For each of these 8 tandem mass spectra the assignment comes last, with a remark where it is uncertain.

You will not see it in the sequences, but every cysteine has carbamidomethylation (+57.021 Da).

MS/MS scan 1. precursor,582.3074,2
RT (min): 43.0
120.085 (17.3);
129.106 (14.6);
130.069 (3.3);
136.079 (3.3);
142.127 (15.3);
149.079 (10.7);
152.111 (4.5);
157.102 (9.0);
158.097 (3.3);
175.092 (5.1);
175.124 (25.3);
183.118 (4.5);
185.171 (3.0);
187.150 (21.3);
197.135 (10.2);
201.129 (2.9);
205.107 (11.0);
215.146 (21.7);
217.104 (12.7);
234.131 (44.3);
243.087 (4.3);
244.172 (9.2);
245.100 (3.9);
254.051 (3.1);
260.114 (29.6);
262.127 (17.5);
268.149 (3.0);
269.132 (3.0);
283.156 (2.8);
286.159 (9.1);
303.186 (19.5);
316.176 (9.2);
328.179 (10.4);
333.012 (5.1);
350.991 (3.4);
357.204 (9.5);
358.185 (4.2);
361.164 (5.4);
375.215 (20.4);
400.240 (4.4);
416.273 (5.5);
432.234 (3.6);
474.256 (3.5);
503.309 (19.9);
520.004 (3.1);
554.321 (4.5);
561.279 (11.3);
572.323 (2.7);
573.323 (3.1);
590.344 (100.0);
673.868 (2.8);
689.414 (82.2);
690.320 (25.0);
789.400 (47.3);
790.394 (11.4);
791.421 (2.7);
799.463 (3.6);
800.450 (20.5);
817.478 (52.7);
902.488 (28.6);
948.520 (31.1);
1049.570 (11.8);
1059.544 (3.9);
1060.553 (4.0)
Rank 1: LTMQ[+0.9840]VSSLQR (40%); else LTMQVSSLQR as its M+1 isotope (10%); else LTMQVSSLQ[+0.9840]R (10%); else anything else (40%)
Fragment matches for the leading candidate: y5-H2O at 572.32

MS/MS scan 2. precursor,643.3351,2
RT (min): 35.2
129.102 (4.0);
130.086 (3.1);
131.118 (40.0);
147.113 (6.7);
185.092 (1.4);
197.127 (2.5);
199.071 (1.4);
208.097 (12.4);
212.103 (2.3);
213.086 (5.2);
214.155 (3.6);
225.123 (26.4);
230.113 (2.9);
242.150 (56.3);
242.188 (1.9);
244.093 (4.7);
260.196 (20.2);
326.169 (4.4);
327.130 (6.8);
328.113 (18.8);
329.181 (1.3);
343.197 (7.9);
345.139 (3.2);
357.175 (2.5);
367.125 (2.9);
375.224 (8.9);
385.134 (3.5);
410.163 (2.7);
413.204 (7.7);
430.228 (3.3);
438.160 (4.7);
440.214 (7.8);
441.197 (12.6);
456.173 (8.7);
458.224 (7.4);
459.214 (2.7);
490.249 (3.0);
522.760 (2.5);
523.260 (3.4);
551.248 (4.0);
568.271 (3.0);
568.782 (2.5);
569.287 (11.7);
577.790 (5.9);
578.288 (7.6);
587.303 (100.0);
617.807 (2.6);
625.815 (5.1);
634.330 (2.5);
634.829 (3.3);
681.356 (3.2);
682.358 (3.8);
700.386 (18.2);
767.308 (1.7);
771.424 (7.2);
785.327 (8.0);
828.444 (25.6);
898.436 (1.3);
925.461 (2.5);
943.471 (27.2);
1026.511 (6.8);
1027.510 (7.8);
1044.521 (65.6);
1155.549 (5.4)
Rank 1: LQTN[+0.9840]GALPDDLK (99%)
Mods: deamidation on N4
Mass error: -0.4 ppm
Bonds covered: 10 of 11
Protein: Chymotrypsin-like elastase family member 2B (CELA2B, P08218)
Residues: 163-174
Fragment matches: y1-H2O at 129.10; y1-NH3 at 130.09; y1 at 147.11; int. PD-CO at 185.09; int. QT-H2O at 212.10; int. PD at 213.09; a2 at 214.16; b2-NH3 at 225.12; int. QT at 230.11; b2 at 242.15; y2-H2O at 242.19; int. N[+0.9840]GA at 244.09; y2 at 260.20; b3-NH3 at 326.17; int. QTN[+0.9840]-H2O at 327.13; int. PDD at 328.11; b3 at 343.20; int. QTN[+0.9840] at 345.14; int. N[+0.9840]GAL at 357.18; y3 at 375.22; a4 at 430.23; b4-H2O at 440.21; b4-NH3 at 441.20; b4 at 458.22; y4 at 490.25; y10++ at 522.76; b6-H2O at 568.27; y5-H2O at 569.29; y11-H2O++ at 577.79; y11-H2O++ 13C at 578.29; y5 at 587.30; parent-H2O++ at 634.33; parent-H2O++ 13C at 634.83; b7-H2O at 681.36; y6 at 700.39; y7 at 771.42; y8 at 828.44; y9-H2O at 925.46; y9 at 943.47; y10-H2O at 1026.51; y10-H2O 13C at 1027.51; y10 at 1044.52; y11-NH3 at 1155.55

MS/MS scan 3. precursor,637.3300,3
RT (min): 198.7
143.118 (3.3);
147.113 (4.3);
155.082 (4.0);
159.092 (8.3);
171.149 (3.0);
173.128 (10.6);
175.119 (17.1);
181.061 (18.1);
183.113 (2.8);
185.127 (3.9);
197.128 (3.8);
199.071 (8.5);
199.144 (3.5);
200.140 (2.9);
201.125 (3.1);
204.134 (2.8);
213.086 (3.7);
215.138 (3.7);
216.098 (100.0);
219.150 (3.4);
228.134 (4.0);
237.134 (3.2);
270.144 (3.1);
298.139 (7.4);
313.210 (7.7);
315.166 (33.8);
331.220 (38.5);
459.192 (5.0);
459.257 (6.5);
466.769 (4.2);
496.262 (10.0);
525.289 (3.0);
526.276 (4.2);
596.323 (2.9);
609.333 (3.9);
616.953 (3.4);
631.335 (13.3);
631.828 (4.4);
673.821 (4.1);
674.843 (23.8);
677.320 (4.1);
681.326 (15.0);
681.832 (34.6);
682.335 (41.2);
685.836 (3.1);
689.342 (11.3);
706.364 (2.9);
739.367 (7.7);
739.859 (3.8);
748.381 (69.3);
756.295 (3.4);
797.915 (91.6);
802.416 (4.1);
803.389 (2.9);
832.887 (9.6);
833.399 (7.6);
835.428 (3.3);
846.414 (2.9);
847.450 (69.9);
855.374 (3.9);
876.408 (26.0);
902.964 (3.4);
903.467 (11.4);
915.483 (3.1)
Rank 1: SQVVFSAEELIYPDRR as its M+1 isotope (90%)
Mods: none
Bonds covered: 9 of 15
Protein: Procollagen-lysine,2-oxoglutarate 5-dioxygenase 1 (PLOD1, Q02809)
Residues: 122-137
Fragment matches: int. VV-CO at 171.15; y1 at 175.12; b2-NH3 at 199.07; int. VV at 199.14; int. QV-CO at 200.14; int. PD at 213.09; b2 at 216.10; int. QV at 228.13; b3-NH3 at 298.14; y2-H2O at 313.21; b3 at 315.17; y2 at 331.22; y7++ at 466.77; y4-H2O at 525.29; y4-NH3 at 526.28; y10++ at 631.34; y11++ at 674.84; y5-NH3 at 689.34; y5 at 706.36; y12++ at 748.38; y13++ at 797.92; y6-NH3 at 802.42; y14++ at 847.45; y15-NH3++ at 902.96; y15-NH3++ 13C at 903.47

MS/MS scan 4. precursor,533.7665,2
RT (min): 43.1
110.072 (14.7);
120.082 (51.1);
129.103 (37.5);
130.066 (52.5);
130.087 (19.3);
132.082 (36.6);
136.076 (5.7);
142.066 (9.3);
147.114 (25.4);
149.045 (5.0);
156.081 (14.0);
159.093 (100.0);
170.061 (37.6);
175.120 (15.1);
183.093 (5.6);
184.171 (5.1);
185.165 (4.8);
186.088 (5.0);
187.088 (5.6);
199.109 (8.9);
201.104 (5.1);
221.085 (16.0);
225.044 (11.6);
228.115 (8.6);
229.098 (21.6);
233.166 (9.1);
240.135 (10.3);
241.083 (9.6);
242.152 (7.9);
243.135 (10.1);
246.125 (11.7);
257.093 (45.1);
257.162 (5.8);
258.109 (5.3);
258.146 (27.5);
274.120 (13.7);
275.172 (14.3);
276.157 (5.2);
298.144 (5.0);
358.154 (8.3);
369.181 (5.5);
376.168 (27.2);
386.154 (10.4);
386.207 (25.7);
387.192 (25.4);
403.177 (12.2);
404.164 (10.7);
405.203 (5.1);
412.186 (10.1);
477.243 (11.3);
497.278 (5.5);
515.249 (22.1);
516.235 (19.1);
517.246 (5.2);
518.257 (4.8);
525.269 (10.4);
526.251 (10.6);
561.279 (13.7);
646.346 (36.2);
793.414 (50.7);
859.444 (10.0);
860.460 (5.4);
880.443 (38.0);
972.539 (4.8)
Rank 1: WSFLQEQ[+0.9840]K (50%); else WSFLQ[+0.9840]EQK (50%)
The site of the modification is ambiguous.
Protein: Keratin, type II cuticular Hb4 (KRT84, Q9NSB2)
Residues: 197-204
Fragment matches for the leading candidate: imm. F at 120.08; y1-H2O at 129.10; y1-NH3 at 130.09; y1 at 147.11; imm. W at 159.09; a2 at 246.13; y2-H2O at 258.15; b2 at 274.12; y2 at 276.16; y3-H2O at 387.19; b3-H2O at 403.18; y3 at 405.20; y4-H2O at 515.25; y4-NH3 at 516.24; y5 at 646.35; y6 at 793.41; y7 at 880.44

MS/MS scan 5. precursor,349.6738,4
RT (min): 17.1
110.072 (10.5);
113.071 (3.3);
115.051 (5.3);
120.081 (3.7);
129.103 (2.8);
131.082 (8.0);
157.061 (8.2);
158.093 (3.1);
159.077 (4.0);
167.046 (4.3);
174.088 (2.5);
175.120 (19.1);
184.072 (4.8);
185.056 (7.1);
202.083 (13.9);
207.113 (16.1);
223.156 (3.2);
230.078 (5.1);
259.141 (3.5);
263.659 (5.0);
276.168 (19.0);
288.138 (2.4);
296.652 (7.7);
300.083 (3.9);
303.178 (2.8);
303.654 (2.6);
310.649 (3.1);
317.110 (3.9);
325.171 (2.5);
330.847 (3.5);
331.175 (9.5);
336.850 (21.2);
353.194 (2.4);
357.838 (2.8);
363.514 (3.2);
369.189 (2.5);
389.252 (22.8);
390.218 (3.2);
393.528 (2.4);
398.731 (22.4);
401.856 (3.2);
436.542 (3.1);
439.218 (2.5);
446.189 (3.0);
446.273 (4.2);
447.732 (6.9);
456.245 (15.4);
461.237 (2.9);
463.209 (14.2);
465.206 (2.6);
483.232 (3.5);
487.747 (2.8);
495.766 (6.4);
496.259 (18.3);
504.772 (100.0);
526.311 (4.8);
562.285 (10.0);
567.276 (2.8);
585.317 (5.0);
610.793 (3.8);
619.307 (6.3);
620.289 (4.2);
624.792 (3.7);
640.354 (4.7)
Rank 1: ASNDPDRNHLTR (99%)
Mods: none
Mass error: +0.7 ppm
Bonds covered: 10 of 11
Protein: Basigin (BSG, P35613)
Residues: 110-121
Fragment matches: imm. H at 110.07; a2 at 131.08; y1-NH3 at 158.09; b2 at 159.08; int. SN-CO at 174.09; y1 at 175.12; int. SN-H2O at 184.07; int. SN at 202.08; int. ND at 230.08; y2-NH3 at 259.14; y4++ at 263.66; y2 at 276.17; int. SND at 317.11; y8+++ at 336.85; int. PDR at 369.19; y3 at 389.25; y6-NH3++ at 390.22; y6++ at 398.73; y7-NH3++ at 447.73; y7++ at 456.25; int. PDRN at 483.23; y8-H2O++ at 495.77; y8-NH3++ at 496.26; y8++ at 504.77; y4 at 526.31; y9++ at 562.29; y10-NH3++ at 610.79; y10++ at 619.31; int. PDRNH at 620.29; y5 at 640.35

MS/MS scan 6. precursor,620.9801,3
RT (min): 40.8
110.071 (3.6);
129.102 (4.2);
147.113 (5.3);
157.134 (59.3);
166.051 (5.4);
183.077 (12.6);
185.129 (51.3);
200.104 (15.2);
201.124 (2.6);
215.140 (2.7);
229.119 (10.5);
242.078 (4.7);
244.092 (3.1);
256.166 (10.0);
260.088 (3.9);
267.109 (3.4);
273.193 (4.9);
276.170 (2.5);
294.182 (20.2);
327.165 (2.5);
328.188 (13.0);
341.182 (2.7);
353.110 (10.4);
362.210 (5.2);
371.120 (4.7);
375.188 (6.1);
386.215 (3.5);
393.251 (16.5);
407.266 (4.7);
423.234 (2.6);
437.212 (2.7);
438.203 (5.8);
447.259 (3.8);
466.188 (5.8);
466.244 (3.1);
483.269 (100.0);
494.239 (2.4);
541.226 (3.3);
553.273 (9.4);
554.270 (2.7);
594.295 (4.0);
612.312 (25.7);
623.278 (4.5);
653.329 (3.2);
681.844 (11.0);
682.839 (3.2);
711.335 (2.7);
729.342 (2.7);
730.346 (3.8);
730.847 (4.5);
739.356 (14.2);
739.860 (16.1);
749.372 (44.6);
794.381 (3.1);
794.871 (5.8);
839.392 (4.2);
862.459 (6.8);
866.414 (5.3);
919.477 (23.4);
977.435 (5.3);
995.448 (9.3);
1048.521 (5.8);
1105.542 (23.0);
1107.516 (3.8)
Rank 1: ALAQN[+0.9840]GSLGEGIHEPGGPR (99%)
Mods: deamidation on N5
Mass error: +3.2 ppm
Bonds covered: 13 of 18
Protein: Prosaposin receptor GPR37 (GPR37, O15354)
Residues: 218-236
Fragment matches: imm. H at 110.07; a2 at 157.13; b2 at 185.13; int. AQ at 200.10; int. SL at 201.12; int. N[+0.9840]GS-H2O at 242.08; int. QN[+0.9840] at 244.09; b3 at 256.17; int. N[+0.9840]GS at 260.09; int. HE at 267.11; y7++ at 375.19; y4 at 386.22; int. EGIH at 437.21; y5-NH3 at 466.24; y5 at 483.27; y11++ at 553.27; y6-H2O at 594.30; y6 at 612.31; y13++ at 653.33; y14++ at 681.84; y15-H2O++ at 730.35; y15-NH3++ at 730.85; y15++ at 739.36; y15++ 13C at 739.86; y7 at 749.37; y16-H2O++ at 794.38; y16-NH3++ at 794.87; y8 at 862.46; y9 at 919.48; y10 at 1048.52; y11 at 1105.54

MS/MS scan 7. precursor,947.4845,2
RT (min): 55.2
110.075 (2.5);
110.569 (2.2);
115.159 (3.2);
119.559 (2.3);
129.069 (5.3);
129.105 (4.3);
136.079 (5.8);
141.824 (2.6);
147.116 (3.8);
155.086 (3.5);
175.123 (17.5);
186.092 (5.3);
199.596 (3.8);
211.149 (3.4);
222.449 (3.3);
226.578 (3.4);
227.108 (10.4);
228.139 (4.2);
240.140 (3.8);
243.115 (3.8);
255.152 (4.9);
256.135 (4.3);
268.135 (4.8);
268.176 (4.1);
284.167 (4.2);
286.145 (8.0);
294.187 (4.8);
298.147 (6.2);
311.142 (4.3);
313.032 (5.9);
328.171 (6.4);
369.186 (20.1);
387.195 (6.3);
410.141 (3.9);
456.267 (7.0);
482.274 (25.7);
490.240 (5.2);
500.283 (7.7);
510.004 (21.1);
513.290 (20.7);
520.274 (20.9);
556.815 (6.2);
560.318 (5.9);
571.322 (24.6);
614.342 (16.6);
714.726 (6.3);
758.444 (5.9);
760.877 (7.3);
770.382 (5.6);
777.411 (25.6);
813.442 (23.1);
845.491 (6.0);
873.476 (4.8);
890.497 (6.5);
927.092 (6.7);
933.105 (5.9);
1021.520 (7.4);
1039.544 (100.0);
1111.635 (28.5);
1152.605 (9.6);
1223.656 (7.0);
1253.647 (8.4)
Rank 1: [+42.0106]-GQCVALALPEAQTGPSPR (60%); else M[+15.9949]RTGSLPHSSEQLLGHK (10%); else anything else (30%)
More than one peptide fits the precursor and some of the fragments.
Fragment matches for the leading candidate: y10-H2O at 1021.52; y11 at 1152.61; y12 at 1223.66

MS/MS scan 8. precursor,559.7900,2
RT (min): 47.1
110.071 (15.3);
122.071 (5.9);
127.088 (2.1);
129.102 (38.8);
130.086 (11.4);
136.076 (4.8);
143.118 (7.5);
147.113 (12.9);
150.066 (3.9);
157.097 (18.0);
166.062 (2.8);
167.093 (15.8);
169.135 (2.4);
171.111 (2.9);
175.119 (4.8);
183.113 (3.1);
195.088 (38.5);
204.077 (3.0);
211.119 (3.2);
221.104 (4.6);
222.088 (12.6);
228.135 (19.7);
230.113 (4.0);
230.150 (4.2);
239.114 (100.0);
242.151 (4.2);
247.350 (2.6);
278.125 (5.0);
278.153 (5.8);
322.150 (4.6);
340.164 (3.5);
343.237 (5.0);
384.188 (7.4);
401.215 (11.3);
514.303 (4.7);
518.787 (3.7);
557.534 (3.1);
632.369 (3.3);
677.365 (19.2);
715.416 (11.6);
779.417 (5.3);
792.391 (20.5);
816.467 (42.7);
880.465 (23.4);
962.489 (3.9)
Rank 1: THTM[+15.9949]LQLMK (99%)
Mods: oxidation on M4
Mass error: +2.7 ppm
Bonds covered: 4 of 8
Protein: Granule associated Rac and RHOG effector protein 1 (GARRE1, O15063)
Residues: 368-376
Fragment matches: imm. H at 110.07; y1-H2O at 129.10; y1-NH3 at 130.09; y1 at 147.11; a2 at 211.12; b2-H2O at 221.10; b2 at 239.11; y2 at 278.15; b3-H2O at 322.15; b3 at 340.16; y6-CH4SO at 715.42; y6 at 779.42; y7-CH4SO at 816.47; y7 at 880.47

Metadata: The sample derives from Homo sapiens. Enzyme: trypsin. The method of fragmentation was HCD.